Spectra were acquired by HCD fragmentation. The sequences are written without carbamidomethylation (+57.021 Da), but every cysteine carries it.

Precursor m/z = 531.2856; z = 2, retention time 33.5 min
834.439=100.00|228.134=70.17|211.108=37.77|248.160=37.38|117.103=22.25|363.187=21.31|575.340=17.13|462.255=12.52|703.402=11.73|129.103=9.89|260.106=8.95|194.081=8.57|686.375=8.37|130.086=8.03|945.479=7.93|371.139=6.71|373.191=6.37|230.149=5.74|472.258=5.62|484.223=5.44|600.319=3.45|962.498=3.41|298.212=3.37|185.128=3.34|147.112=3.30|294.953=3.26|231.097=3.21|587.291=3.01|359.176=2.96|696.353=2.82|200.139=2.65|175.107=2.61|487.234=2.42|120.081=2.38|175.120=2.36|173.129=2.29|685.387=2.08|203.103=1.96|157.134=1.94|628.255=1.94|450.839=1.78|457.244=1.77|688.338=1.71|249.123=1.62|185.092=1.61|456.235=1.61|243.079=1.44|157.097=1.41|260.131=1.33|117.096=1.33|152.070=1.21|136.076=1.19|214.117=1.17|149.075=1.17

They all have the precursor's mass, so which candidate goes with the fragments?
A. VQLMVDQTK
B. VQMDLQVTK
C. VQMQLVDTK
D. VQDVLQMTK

C - VQMQLVDTK. b and y ions that find a matching peak: 6 for A, 8 for B, 12 for C and 5 for D.

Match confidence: 99%
Peak identities:
- 129.10: y1-H2O
- 130.09: y1-NH3
- 147.11: y1
- 200.14: a2
- 211.11: b2-NH3
- 228.13: b2
- 230.15: y2-H2O
- 248.16: y2
- 260.11: QM internal
- 359.18: b3
- 363.19: y3
- 373.19: MQL internal
- 462.26: y4
- 472.26: MQLV internal
- 487.23: b4
- 575.34: y5
- 600.32: b5
- 685.39: y6-H2O
- 686.38: y6-NH3
- 703.40: y6
- 834.44: y7
- 945.48: y8-NH3
- 962.50: y8